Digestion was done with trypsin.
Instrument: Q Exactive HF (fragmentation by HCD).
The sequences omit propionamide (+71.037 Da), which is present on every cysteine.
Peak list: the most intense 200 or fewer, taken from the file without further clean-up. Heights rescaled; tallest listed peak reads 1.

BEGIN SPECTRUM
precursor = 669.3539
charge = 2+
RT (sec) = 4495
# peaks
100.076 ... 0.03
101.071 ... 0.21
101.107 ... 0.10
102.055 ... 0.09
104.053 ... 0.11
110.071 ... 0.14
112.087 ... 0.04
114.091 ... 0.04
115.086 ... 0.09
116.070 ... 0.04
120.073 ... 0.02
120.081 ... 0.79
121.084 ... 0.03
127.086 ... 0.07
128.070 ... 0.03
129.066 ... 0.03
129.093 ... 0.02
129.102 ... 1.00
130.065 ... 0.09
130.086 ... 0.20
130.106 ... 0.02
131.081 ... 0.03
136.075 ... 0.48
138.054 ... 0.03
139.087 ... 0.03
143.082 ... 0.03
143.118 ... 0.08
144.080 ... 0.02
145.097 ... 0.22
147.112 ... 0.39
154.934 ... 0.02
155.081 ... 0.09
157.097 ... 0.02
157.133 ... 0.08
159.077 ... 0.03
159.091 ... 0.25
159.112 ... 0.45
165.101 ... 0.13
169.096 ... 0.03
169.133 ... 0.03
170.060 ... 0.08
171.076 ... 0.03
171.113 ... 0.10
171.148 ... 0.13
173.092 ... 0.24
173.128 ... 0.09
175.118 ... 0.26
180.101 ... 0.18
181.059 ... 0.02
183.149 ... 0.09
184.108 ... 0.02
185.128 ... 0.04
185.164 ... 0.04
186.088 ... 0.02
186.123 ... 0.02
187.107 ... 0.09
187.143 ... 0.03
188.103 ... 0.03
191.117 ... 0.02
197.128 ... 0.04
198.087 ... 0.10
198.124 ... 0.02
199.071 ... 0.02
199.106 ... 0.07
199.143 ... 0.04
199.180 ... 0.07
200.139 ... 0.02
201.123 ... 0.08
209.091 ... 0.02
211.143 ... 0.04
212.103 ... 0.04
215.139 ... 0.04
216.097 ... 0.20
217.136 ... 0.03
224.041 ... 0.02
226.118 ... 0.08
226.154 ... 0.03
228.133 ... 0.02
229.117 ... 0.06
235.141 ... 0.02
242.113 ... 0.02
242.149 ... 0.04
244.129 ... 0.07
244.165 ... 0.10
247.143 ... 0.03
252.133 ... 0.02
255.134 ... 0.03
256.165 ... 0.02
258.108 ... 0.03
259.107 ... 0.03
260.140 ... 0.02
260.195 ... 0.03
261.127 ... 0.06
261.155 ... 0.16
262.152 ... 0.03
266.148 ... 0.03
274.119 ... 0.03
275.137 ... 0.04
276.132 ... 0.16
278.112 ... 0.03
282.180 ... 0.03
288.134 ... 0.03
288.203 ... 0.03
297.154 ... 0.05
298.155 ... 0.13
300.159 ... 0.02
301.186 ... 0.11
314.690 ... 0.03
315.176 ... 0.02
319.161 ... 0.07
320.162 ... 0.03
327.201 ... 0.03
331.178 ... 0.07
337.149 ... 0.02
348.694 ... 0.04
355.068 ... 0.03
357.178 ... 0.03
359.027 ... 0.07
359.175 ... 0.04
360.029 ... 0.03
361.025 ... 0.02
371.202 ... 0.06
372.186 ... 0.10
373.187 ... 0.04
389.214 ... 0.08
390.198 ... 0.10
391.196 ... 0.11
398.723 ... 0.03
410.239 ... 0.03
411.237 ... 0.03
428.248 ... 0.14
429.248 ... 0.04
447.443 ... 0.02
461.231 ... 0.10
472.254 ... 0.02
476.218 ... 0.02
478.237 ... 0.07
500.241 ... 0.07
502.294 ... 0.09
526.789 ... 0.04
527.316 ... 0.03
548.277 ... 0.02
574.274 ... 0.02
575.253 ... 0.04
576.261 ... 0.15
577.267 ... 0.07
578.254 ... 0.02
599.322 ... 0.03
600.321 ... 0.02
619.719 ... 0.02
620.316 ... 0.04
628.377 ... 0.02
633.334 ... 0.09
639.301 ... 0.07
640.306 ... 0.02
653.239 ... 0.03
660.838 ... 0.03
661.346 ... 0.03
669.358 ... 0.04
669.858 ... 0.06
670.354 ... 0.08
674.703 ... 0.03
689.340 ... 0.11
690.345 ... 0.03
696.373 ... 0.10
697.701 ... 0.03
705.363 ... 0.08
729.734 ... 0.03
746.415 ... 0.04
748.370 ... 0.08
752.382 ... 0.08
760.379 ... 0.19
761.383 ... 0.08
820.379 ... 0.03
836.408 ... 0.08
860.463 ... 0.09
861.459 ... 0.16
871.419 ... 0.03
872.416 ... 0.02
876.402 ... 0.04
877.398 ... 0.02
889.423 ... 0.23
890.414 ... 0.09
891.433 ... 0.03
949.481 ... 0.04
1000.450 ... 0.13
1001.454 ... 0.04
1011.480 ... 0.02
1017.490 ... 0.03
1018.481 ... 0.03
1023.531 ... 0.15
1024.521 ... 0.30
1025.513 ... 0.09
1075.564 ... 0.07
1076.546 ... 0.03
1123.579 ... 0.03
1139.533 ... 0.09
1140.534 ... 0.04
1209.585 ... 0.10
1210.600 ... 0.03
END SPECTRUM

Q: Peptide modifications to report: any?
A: Negative.

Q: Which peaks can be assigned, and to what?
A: 147.11 y(1) +K, 261.16 y(2) +N, 389.21 y(3) +Q, 502.29 y(4) +I, 633.33 y(5) +M, 746.42 y(6) +L, 860.46 y(7) +N, 1023.53 y(8) +Y, 1209.59 y(9) +W, 315.18 b(2) +KW, 478.24 b(3) +Y, 705.36 b(5) +NL, 836.41 b(6) +M, 949.48 b(7) +I, 129.10 y(1)-H2O, 130.09 y(1)-NH3, 244.13 y(2)-NH3, 371.20 y(3)-H2O, 372.19 y(3)-NH3, 298.16 b(2)-NH3, 574.27 b(4)-H2O, 575.25 b(4)-NH3, 101.11 a(1), 660.84 precursor-NH3 2+, 359.18 int. NLM, 373.19 int. MIQ, 391.20 int. YNL, 472.25 int. NLMI, 101.07 Imm-Q, 104.05 Imm-M, 136.08 Imm-Y, 159.09 Imm-W, 130.11 y(1)-H2O 13C

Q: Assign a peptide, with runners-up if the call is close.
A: KWYNLMIQNK 0.99
Likely co-fragmented peptide: TAFQEALDAAGDK (2+), giving 173.09 b(2), 319.16 y(3), 390.20 y(4), 461.23 y(5), 576.26 y(6), 689.34 y(7), 760.38 y(8), 876.40 b(8), 889.42 y(9), 1018.48 b(10)